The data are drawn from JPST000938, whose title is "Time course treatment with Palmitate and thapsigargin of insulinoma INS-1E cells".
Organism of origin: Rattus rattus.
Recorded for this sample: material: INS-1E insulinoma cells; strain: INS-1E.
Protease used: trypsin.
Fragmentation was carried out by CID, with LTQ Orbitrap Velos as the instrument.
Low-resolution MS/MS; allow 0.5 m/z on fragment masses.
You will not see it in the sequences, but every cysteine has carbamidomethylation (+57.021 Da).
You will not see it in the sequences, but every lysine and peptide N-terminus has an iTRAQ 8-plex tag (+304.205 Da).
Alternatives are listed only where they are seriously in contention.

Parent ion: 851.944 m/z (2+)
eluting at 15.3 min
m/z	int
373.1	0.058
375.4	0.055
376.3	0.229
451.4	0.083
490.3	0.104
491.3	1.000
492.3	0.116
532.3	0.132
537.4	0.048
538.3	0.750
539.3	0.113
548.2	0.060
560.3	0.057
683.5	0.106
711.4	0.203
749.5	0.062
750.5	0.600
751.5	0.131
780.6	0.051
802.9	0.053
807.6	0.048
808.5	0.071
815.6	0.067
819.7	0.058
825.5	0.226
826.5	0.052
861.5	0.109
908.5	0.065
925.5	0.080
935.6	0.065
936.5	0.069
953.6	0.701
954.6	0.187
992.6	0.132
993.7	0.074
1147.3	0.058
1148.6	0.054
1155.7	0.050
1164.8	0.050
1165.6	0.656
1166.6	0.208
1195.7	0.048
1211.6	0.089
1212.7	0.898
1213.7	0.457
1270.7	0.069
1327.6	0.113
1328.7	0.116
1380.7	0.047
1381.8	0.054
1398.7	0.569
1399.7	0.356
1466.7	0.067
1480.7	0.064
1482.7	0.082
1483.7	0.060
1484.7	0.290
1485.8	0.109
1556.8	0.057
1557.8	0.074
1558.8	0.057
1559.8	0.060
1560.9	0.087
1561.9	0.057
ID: ADGYNQPDSK (99%)
PTMs: only the fixed ones
Molecular formula: C59[13C]14H115N19[15N]2O25
Monoisotopic mass: 1701.8783 Da
Intensity explained: 71%
Cleavages seen: 8 of 9
Peaks accounted for: b2+ = 491.3, y8+ = 1212.7, y2+ = 538.3, b6+ = 953.6, b8+ = 1165.6, y4+ = 750.5, y8+ isotope = 1213.7, b1+ = 376.3, b5+ = 825.5, b8+ isotope = 1166.6, b4+ = 711.4, b6+ isotope = 954.6, y6+ = 992.6, y4+ isotope = 751.5, y9+ isotope = 1328.7, b2+ isotope = 492.3, y2+ isotope = 539.3, y9+ = 1327.6, y5-NH3+ = 861.5, a4+ = 683.5, y1+ = 451.4, a6+ = 925.5, y6+ isotope = 993.7, b5-NH3+ = 808.5, b6-NH3+ = 936.5, b6-H2O+ = 935.6, b3+ = 548.2, b8-NH3+ = 1148.6, b5+ isotope = 826.5, y7+ = 1155.7, y8-NH3+ = 1195.7, b5-H2O+ = 807.6